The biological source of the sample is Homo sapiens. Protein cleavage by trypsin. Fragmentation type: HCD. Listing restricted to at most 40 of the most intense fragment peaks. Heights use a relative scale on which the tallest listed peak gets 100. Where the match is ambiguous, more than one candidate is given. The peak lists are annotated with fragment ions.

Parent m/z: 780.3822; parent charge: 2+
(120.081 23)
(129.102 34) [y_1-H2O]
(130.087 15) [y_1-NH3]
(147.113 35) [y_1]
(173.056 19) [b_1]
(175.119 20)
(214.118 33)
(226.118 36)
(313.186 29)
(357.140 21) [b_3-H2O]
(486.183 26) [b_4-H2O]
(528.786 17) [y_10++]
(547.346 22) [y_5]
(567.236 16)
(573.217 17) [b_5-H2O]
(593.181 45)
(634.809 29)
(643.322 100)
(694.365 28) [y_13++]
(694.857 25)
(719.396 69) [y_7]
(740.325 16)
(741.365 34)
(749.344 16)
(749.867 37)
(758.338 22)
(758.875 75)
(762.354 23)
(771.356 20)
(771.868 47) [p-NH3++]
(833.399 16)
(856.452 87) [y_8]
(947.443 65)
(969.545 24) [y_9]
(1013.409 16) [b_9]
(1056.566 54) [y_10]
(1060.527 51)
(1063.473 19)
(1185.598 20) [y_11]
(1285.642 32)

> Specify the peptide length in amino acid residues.
It has 14 residues.

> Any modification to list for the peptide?
Yes, it carries carbamylation on the N-terminus.

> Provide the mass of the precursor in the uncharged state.
Neutral mass = 2 × (m/z − 1.00728) = 1558.750 Da.

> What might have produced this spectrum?
(carb)-ETTESLHGDISSLK (almost certain, 99%)